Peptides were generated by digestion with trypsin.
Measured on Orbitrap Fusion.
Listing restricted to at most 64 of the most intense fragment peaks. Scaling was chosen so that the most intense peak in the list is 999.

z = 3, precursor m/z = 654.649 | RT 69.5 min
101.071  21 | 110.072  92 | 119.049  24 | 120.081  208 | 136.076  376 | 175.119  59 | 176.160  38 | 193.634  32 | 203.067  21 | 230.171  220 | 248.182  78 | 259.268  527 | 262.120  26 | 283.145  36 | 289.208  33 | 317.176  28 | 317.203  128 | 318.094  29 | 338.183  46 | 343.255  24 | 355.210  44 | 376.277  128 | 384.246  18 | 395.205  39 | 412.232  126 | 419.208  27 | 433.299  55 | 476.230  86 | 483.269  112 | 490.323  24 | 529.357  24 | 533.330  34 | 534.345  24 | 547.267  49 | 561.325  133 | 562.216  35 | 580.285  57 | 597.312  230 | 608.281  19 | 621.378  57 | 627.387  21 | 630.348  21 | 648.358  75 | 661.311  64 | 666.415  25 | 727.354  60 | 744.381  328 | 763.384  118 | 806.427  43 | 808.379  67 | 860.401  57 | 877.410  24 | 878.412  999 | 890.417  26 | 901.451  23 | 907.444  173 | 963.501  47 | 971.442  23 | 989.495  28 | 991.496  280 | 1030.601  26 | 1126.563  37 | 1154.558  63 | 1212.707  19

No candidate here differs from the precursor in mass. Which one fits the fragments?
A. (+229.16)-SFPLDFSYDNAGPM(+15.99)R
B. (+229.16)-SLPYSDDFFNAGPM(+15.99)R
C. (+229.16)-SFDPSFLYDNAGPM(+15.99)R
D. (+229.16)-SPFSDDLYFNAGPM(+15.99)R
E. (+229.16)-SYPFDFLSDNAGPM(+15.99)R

It's D: (+229.16)-SPFSDDLYFNAGPM(+15.99)R. The matched b and y ions number 7 for A, 8 for B, 7 for C, 14 for D and 6 for E.

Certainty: almost certain, 99%
Fragment assignments: 120.081 imm. F, 136.076 imm. Y, 175.119 y1, 203.067 internal-SD, 230.171 whole tag, 262.120 internal-FN, 289.208 a1, 317.203 b1, 318.094 internal-SDD, 355.210 y3-CH4SO, 412.232 y4-CH4SO, 419.208 y3, 476.230 y4, 483.269 y5-CH4SO, 533.330 a3, 547.267 y5, 561.325 b3, 562.216 internal-PFSDD, 597.312 y6-CH4SO, 630.348 b4-H2O, 648.358 b4, 661.311 y6, 744.381 y7-CH4SO, 763.384 b5, 808.379 y7, 860.401 b6-H2O, 878.412 b6, 907.444 y8-CH4SO, 963.501 a7, 971.442 y8, 991.496 b7, 1126.563 a8, 1154.558 b8